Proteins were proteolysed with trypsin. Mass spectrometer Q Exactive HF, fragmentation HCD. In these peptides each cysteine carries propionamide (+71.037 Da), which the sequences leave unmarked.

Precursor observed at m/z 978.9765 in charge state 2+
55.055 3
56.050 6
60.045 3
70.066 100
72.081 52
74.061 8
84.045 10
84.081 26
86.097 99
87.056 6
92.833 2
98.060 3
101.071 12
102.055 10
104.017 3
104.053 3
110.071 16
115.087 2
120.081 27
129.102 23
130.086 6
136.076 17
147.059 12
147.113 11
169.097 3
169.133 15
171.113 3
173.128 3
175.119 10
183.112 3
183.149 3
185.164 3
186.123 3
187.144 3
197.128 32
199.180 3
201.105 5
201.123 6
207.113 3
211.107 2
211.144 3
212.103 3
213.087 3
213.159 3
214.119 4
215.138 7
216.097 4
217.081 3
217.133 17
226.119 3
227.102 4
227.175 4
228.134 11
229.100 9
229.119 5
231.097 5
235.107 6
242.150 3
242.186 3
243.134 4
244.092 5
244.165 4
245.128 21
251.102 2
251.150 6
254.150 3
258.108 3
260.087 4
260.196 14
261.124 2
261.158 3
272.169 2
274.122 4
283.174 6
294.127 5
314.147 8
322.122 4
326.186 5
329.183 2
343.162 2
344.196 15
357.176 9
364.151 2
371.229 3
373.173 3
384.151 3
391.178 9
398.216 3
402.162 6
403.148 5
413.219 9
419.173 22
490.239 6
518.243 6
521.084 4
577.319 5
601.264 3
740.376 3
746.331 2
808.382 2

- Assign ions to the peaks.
  60.045 S immonium | 70.066 P immonium | 72.081 V immonium | 74.061 T immonium | 84.045 E-H2O immonium | 84.081 K-NH3 immonium | 86.097 L/I immonium | 102.055 E immonium | 104.053 M immonium | 120.081 F immonium | 129.102 y1-H2O | 130.086 y1-NH3 | 136.076 Y immonium | 147.113 y1 | 169.133 a2 | 197.128 b2 | 201.105 internal PM-CO | 201.123 internal EV-CO | 211.107 internal EV-H2O | 213.087 internal TE-H2O | 215.138 internal EI-CO | 217.081 internal SE | 217.133 internal PF-CO | 229.100 internal PM | 229.119 internal EV | 231.097 internal TE | 242.186 y2-H2O | 243.134 internal EI | 245.128 internal PF | 251.102 internal YS | 260.196 y2 | 294.127 internal FC-CO | 322.122 internal FC | 326.186 b3-H2O | 344.196 b3 | 371.229 y3-H2O | 373.173 internal VGSE | 403.148 internal CPM | 419.173 internal PFC | 518.243 b4 | 577.319 y5 | 601.264 internal PMVGSE | 740.376 y6 | 746.331 b6

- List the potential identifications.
  VPFCPMVGSEVYSTEIK
Match probability: 99%

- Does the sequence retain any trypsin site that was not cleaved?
  Zero missed sites.

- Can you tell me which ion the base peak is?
  The identity of the m/z 70.066 peak is P immonium: the immonium ion of proline.

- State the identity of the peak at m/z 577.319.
  It is y5 at m/z 577.319: the last 5 residues (STEIK), charge 1+.

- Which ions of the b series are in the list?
  b2, b3, b4 and b6.